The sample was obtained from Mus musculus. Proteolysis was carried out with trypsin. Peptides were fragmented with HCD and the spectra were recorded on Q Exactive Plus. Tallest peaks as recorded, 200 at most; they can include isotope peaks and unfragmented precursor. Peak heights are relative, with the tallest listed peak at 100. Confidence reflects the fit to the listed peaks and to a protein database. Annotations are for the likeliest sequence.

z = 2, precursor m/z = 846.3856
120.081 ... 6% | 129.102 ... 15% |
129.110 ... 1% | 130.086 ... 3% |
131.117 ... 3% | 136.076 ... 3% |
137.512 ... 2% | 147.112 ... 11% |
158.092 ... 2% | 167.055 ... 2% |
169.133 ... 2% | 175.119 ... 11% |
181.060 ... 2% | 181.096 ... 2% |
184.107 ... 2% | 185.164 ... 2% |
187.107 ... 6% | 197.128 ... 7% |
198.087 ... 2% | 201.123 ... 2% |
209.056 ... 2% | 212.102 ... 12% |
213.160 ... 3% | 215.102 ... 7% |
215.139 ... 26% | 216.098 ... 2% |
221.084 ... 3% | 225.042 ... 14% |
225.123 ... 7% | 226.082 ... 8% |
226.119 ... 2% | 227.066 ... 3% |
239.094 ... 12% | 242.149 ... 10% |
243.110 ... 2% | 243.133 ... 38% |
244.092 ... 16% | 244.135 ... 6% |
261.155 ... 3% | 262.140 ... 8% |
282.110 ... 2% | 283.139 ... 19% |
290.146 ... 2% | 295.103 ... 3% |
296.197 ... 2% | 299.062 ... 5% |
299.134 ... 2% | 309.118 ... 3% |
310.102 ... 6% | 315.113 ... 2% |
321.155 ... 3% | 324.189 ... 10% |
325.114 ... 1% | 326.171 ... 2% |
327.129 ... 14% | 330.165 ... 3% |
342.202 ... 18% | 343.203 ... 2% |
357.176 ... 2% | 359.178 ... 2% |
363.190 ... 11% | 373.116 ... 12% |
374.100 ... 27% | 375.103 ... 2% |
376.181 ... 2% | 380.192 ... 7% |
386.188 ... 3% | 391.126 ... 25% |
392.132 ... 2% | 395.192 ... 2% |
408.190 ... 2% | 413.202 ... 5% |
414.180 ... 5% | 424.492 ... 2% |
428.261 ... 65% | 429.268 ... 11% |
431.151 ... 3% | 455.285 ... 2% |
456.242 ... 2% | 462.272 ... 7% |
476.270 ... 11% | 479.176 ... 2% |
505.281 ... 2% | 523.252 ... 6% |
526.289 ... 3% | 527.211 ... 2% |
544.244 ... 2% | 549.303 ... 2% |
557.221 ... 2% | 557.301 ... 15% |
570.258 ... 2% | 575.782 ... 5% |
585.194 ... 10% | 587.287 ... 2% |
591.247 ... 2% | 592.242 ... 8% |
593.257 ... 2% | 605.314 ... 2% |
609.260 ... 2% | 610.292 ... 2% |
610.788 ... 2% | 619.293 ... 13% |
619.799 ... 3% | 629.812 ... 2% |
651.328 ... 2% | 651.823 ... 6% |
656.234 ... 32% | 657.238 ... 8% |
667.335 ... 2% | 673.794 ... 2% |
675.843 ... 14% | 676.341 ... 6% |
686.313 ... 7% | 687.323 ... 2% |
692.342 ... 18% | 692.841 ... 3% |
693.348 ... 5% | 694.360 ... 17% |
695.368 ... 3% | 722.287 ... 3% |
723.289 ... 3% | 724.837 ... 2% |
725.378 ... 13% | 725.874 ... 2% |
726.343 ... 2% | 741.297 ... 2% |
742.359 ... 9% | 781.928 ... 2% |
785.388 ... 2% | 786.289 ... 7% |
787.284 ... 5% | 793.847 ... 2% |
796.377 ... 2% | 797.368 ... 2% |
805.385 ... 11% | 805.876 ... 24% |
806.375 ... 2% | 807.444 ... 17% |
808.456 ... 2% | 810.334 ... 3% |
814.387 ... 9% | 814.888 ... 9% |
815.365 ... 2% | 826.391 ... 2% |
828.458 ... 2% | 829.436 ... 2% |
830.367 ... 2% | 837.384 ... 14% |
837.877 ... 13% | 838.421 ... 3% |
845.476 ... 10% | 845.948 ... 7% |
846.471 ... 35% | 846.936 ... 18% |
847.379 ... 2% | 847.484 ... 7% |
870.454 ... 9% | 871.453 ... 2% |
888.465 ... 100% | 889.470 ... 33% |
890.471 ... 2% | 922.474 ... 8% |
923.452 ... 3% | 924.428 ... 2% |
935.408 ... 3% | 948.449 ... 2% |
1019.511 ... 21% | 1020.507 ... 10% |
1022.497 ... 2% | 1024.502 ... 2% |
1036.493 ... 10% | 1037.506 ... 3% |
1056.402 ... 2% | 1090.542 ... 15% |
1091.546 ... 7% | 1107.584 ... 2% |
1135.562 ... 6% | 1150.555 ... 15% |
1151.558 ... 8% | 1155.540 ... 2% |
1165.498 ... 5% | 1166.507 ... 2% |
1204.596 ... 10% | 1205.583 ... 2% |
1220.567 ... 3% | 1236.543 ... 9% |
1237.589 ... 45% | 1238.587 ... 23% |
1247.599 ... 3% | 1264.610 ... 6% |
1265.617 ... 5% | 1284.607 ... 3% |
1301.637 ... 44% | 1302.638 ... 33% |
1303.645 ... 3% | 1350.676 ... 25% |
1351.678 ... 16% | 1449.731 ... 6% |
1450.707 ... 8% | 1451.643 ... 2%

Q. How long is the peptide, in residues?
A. Length: 15 residues.

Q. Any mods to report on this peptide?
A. Yes; oxidation on M3.

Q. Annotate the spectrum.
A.
- y1, 147.112
- y2, 262.140
- y3, 363.190
- y4, 476.270
- y5, 605.314
- y6, 692.342
- y8, 888.465
- y9, 1019.511
- y10, 1090.542
- y11, 1204.596
- y12, 1301.637
- y12^2, 651.328
- y13^2, 724.837
- b2, 244.092
- b3, 391.126
- y1-H2O, 129.102
- y1-NH3, 130.086
- y8-H2O, 870.454
- y12-NH3, 1284.607
- y13-CH4SO^2, 692.841
- b2-H2O, 226.082
- b2-NH3, 227.066
- b3-CH4SO, 327.129
- b3-H2O, 373.116
- b3-NH3, 374.100
- b5-NH3, 585.194
- b6-CH4SO, 609.260
- b6-NH3, 656.234
- b7-H2O, 786.289
- a2, 216.098
- precursor-CH4SO^2, 814.387
- precursor-H2O^2, 837.384
- internal PNA, 283.139
- internal SEL, 330.165
- internal PVSE, 413.202
- internal PNAM, 414.180
- internal PVSEL, 526.289
- b3-NH3 isotope, 375.103
- b3 isotope, 392.132
- b6-NH3 isotope, 657.238
- y6 isotope, 693.348
- precursor-CH4SO^2 isotope, 814.888
- y8-H2O isotope, 871.453
- y8 isotope, 889.470
- y8 2nd isotope, 890.471
- y9 isotope, 1020.507
- y10 isotope, 1091.546
- y12 isotope, 1302.638
- y12 2nd isotope, 1303.645

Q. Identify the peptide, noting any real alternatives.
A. QDM[Oxidation]PNAMPVSELTDK [high]

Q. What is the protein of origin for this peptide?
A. ADP-ribosylation factor 5 (Arf5, P84084), residues 128 to 142.

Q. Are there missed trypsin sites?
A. None.